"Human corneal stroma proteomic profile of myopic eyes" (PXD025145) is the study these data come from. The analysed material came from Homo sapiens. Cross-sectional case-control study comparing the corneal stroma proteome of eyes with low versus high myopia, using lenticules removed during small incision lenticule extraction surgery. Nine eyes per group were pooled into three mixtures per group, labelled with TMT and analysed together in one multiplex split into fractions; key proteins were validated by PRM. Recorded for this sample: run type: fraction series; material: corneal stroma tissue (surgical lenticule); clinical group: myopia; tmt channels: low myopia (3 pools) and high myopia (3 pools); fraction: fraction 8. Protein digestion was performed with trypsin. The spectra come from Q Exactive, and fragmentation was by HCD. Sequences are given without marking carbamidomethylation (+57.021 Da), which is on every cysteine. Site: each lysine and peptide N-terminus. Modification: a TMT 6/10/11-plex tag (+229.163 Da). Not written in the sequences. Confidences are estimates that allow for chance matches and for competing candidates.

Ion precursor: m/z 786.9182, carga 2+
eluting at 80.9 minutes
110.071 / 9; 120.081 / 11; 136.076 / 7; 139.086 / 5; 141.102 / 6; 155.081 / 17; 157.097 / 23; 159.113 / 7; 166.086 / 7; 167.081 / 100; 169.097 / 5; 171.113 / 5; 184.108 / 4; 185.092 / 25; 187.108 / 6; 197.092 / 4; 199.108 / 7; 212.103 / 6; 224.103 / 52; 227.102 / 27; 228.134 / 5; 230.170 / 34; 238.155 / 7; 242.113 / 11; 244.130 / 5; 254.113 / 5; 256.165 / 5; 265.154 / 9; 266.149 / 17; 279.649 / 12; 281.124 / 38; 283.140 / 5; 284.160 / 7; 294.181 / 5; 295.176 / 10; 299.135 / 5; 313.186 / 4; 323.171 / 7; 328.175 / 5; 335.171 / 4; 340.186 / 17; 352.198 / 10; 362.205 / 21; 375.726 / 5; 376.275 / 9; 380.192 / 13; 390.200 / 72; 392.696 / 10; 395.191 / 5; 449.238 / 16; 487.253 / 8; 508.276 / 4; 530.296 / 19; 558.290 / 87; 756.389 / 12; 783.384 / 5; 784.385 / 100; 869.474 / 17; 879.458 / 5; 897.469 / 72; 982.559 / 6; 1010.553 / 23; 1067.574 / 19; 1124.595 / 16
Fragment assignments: y(1) +F at 166.09, y(2) +V at 265.15, y(4) +PS at 449.24, b(1) +C at 390.20, b(2) +P at 487.25, b(3) +A at 558.29, b(5) +PE at 784.39, b(6) +L at 897.47, b(7) +L at 1010.55, b(8) +G at 1067.57, b(9) +G at 1124.60, b(6)-H2O at 879.46, a(1) at 362.21, a(3) at 530.30, a(5) at 756.39, a(6) at 869.47, a(7) at 982.56, internal-PA-CO at 141.10, internal-GP at 155.08, internal-PS-CO at 157.10, internal-SV-CO at 159.11, internal-PS-H2O at 167.08, internal-PA at 169.10, internal-LG at 171.11, internal-PS at 185.09, internal-SV at 187.11, internal-PE-CO at 199.11, internal-GGP at 212.10, internal-GPS-H2O at 224.10, internal-PE at 227.10, internal-LGG at 228.13, internal-GPS at 242.11, internal-PAP at 266.15, internal-PSV at 284.16, internal-GGPS at 299.14, internal-PEL at 340.19, internal-PAPE at 395.19, internal-PAPEL at 508.28, imm(F) at 120.08, tag ion at 230.17
Peptide call: CPAPELLGGPSVF
Probability correct: 0.99
PTMs: only the fixed ones
Formula: C69[13C]4H114N15[15N]O20S
Share of listed intensity explained: 82%
Bond coverage: 10 of 12